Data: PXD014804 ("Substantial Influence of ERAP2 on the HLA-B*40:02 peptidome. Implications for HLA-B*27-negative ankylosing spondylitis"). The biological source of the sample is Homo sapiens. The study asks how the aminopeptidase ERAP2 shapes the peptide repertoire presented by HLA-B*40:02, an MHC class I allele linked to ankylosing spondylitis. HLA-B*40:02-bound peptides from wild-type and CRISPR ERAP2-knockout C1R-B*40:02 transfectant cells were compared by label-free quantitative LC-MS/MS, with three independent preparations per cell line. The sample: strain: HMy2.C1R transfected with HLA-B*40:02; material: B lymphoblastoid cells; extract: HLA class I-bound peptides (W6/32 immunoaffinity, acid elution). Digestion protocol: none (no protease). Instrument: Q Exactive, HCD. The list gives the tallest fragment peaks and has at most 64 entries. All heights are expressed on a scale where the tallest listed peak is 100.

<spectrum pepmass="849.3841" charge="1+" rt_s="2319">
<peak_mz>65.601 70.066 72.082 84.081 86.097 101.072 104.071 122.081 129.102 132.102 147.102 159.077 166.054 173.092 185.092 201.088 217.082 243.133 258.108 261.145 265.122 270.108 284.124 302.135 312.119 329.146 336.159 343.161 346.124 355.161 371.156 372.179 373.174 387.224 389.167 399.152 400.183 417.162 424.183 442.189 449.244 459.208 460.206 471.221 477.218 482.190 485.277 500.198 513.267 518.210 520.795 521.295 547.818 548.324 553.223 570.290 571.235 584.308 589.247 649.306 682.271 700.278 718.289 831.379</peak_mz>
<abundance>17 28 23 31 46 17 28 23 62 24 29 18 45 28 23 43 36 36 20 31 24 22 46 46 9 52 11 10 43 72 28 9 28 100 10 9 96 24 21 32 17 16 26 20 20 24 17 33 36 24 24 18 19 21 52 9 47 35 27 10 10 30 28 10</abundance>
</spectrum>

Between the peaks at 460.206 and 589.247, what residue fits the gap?
The observed gap, 129.041, agrees with the residue mass of glutamate (E), 129.043.

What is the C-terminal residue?
Leucine or isoleucine, symbol L/I.

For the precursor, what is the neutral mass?
It comes to 848.377 Da, via (m/z − 1.00728) × 1.

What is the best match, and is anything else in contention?
AETASEEL - very high, 99%

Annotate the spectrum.
imm. L/I: 86.10
y1: 132.10
a2: 173.09
b2: 201.09
y2-18: 243.13
y2: 261.15
b3: 302.14
SEE internal: 346.12
b4-18: 355.16
y3-18: 372.18
b4: 373.17
ETAS internal: 389.17
ASEE internal: 417.16
b5-18: 442.19
y4-18: 459.21
b5: 460.21
y4: 477.22
b6-18: 571.24
b6: 589.25
y6: 649.31
b7-18: 700.28
b7: 718.29
precursor-18: 831.38

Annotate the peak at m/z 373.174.
Ion b4 is the peak at m/z 373.174: the first 4 residues (AETA), charge 1+.